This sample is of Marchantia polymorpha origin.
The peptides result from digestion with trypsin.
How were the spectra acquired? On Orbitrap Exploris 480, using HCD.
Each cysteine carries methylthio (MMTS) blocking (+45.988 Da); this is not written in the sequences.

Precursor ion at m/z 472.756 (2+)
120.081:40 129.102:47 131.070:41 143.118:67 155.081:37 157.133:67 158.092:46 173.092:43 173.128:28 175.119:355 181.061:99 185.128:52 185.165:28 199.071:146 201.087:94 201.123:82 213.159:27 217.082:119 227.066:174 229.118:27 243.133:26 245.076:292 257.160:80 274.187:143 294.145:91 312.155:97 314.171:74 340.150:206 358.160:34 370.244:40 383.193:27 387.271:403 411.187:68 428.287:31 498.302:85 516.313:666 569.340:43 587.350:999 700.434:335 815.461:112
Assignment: EDLAELVR (65%); alternatively EDIAELVR (35%)
Annotated peaks (first sequence):
120.081 40 n/a
129.102 47 n/a
131.070 41 n/a
143.118 67 n/a
155.081 37 n/a
157.133 67 int(LA-CO)
158.092 46 y1-NH3
173.092 43 int(AE-CO)
173.128 28 n/a
175.119 355 y1
181.061 99 n/a
185.128 52 int(LA)
185.165 28 int(LV-CO)
199.071 146 n/a
201.087 94 int(AE)
201.123 82 int(DL-CO)
213.159 27 int(LV)
217.082 119 a2
227.066 174 b2-H2O
229.118 27 int(DL)
243.133 26 int(EL)
245.076 292 b2
257.160 80 y2-NH3
274.187 143 y2
294.145 91 n/a
312.155 97 n/a
314.171 74 int(LAE)
340.150 206 b3-H2O
358.160 34 b3
370.244 40 y3-NH3
383.193 27 n/a
387.271 403 y3
411.187 68 b4-H2O
428.287 31 n/a
498.302 85 y4-H2O
516.313 666 y4
569.340 43 y5-H2O
587.350 999 y5
700.434 335 y6
815.461 112 y7